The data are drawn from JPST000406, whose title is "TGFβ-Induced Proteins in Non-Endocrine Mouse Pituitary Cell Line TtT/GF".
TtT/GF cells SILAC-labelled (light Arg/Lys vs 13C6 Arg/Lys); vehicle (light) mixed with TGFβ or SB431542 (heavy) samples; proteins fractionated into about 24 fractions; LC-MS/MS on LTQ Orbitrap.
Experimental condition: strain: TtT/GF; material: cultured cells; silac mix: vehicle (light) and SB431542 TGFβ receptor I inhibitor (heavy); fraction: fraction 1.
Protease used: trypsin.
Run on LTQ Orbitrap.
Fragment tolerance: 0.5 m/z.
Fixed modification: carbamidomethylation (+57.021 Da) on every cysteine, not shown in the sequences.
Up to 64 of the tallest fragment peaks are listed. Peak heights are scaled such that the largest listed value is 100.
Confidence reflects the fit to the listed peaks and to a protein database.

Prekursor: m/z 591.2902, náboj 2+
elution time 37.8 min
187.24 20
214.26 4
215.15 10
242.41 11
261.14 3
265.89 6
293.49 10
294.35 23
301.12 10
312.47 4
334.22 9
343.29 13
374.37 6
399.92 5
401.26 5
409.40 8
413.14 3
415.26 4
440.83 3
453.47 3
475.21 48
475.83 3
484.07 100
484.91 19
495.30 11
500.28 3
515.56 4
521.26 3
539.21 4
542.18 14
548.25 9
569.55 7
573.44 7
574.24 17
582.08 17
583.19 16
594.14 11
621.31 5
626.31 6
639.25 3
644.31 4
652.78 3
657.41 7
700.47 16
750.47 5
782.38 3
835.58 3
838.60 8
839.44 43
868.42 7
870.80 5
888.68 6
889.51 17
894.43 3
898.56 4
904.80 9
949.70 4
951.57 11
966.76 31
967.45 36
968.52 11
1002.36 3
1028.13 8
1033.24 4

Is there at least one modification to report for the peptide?
Yes, specifically a heavy SILAC label on R10.

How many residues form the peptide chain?
A total of 10 residues.

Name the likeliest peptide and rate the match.
  TIQGDEEDLR[Label:13C(6)] (0.99)

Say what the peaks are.
187.24 → a2
215.15 → b2
294.35 → y2
334.22 → y5^2
343.29 → b3
409.40 → y3
484.07 → y8^2
521.26 → y4-17
626.31 → b6-18
644.31 → b6
782.38 → y6
839.44 → y7
967.45 → y8
968.52 → y8 M+1